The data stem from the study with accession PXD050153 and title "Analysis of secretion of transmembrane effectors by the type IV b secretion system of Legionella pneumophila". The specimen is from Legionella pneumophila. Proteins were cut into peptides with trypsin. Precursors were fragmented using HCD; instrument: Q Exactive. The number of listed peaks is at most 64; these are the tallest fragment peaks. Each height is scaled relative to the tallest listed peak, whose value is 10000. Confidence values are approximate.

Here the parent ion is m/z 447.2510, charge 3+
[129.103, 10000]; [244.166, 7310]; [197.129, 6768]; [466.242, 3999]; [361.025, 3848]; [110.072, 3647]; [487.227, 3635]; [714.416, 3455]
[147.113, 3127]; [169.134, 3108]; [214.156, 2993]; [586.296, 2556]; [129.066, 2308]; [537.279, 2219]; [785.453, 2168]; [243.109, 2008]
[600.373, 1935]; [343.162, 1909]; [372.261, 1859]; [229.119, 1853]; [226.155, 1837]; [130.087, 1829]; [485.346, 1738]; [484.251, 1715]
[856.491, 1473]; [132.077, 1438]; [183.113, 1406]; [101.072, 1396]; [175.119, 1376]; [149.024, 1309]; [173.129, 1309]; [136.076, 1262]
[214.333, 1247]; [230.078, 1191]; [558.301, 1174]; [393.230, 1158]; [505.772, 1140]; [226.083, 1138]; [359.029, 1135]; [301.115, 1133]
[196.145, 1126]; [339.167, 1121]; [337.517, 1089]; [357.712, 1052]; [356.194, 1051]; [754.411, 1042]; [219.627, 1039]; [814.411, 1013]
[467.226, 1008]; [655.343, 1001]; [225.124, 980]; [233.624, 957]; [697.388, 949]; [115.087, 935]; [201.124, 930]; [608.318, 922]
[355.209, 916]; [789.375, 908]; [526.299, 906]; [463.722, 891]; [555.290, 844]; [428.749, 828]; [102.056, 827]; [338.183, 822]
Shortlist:
  QINQAANDLKPK, confident
Calculated monoisotopic mass: 1338.7256 Da
Mass error: +4.2 ppm
Backbone bonds with an ion: 9 of 11
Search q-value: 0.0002
Protein: Cytochrome bd-I ubiquinol oxidase subunit CydA (JBJ86_12405, A0AAN5PJI9)
Position in protein: 374-385
Organism: Legionella pneumophila
Specificity: one end was not made by the enzyme
Stretches of unproven order: Q1-N3
Ion assignments:
129.103  y1-H2O
244.166  y2
466.242  b4-H2O
714.416  y6
147.113  y1
214.156  a2
537.279  b5-H2O
785.453  y7
600.373  y5
343.162  internal-NDL
372.261  y3
226.155  y2-H2O
130.087  y1-NH3
485.346  y4
484.251  b4
856.491  y8
101.072  a1
393.230  y7++
301.115  internal-AND
339.167  b3-NH3
357.712  y6++
356.194  b3
467.226  b4-NH3
225.124  b2-NH3
697.388  y6-NH3
608.318  b6-H2O
555.290  b5
428.749  y8++
338.183  b3-H2O